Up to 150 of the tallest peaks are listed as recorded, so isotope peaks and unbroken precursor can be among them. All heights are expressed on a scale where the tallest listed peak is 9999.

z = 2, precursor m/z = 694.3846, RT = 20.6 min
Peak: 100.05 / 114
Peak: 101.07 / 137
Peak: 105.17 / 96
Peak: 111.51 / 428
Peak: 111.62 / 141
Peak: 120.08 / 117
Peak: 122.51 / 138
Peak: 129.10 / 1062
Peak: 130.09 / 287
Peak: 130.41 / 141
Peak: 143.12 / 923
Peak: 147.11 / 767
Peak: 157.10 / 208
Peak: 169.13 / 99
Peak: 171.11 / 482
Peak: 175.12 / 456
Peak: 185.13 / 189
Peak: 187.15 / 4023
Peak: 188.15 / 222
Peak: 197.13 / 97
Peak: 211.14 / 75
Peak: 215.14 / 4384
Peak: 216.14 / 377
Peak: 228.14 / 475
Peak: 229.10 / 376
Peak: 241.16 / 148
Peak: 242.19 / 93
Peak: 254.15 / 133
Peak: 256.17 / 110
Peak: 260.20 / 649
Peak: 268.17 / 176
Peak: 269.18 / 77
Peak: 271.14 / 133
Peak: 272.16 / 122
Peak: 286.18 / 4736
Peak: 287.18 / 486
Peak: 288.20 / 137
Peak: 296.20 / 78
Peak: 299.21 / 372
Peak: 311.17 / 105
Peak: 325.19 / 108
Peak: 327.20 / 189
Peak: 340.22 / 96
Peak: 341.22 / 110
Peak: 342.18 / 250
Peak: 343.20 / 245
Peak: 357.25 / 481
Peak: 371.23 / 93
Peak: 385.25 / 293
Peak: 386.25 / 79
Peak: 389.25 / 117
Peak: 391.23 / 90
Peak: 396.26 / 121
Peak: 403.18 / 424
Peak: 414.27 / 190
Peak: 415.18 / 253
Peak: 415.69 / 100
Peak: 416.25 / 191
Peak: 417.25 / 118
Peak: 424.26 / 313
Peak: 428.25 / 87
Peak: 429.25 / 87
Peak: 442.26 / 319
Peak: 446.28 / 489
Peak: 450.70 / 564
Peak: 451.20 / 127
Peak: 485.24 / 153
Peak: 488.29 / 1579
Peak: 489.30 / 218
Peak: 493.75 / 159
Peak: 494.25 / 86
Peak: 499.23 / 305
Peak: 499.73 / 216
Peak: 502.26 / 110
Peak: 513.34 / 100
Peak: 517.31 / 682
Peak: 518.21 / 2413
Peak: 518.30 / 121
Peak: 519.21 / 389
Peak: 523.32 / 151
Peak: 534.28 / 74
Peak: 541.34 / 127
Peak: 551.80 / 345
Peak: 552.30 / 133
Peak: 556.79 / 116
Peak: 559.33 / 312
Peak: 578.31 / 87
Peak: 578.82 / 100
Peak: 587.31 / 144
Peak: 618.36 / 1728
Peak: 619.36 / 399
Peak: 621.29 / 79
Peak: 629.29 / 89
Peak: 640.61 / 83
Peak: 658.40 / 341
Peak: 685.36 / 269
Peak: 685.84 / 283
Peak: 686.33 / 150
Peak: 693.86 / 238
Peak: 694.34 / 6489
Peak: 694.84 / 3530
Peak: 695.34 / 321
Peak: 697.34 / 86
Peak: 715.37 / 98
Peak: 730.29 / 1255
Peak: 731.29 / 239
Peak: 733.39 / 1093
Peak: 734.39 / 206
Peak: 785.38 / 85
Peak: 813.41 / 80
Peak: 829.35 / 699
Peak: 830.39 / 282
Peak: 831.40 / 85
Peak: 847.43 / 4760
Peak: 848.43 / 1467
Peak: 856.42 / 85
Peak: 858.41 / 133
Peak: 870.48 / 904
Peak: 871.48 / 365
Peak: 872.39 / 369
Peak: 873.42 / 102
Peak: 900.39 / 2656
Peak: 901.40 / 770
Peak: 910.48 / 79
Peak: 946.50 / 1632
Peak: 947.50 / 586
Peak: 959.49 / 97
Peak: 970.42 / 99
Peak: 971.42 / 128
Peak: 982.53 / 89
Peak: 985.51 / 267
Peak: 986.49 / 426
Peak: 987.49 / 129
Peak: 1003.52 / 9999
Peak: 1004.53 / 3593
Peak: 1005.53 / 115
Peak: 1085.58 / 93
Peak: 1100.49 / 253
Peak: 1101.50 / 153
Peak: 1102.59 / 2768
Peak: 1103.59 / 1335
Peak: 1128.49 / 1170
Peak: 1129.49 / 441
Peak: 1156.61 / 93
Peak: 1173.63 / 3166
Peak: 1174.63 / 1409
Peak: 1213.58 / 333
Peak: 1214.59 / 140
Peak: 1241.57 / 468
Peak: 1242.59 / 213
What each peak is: 175.12 y1 +R, 288.20 y2 +I, 389.25 y3 +T, 446.28 y4 +G, 517.31 y5 +A, 618.36 y6 +T, 733.39 y7 +D, 847.43 y8 +N, 946.50 y9 +V, 1003.52 y10 +G, 502.26 y10 2+, 1102.59 y11 +V, 551.80 y11 2+, 1173.63 y12 +A, 587.31 y12 2+, 215.14 b2 +TL, 286.18 b3 +A, 385.25 b4 +V, 442.26 b5 +G, 541.34 b6 +V, 429.25 y4-NH3, 715.37 y7-H2O, 985.51 y10-H2O, 986.49 y10-NH3, 493.75 y10-NH3 2+, 578.31 y12-H2O 2+, 197.13 b2-H2O, 268.17 b3-H2O, 424.26 b5-H2O, 523.32 b6-H2O, 187.15 a2, 357.25 a4, 414.27 a5, 513.34 a6, 129.10 internal-VG-CO, 143.12 internal-AV-CO, 157.10 internal-VG, 171.11 internal-AV, 185.13 internal-LA, 228.14 internal-AVG, 256.17 internal-VGV, 271.14 internal-GVN, 327.20 internal-AVGV, 341.22 internal-LAVG, 188.15 a2 isotope, 216.14 b2 isotope, 287.18 b3 isotope, 386.25 b4 isotope, 578.82 y12-H2O 2+ isotope, 619.36 y6 isotope, 734.39 y7 isotope, 848.43 y8 isotope, 947.50 y9 isotope, 1004.53 y10 isotope, 1005.53 y10 2nd isotope, 1103.59 y11 isotope, 1174.63 y12 isotope
Sequence: TLAVGVNDTAGTIR (high)
Formula: C58H102N18O21 | Theoretical neutral mass: 1386.7467 Da | Intensity explained: 61% | Bonds covered: 12 of 13 | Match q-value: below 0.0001 | Protein match: Methionyl-tRNA formyltransferase (fmt, A0A4P6HL01) | Position in protein: 148-161 | Precursor neutral mass: 1386.755 Da
Probably co-isolated: RMDDPDVAPMLK (2+), giving 147.11 y1, 260.20 y2, 403.18 b3, 488.29 y4, 518.21 b4, 559.33 y5, 658.40 y6, 730.29 b6, 829.35 b7, 870.48 y8, 900.39 b8, 1128.49 b10, 1241.57 b11

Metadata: Enzyme: trypsin. The fragmentation method was HCD, and the measurements were made on Orbitrap Exploris 480.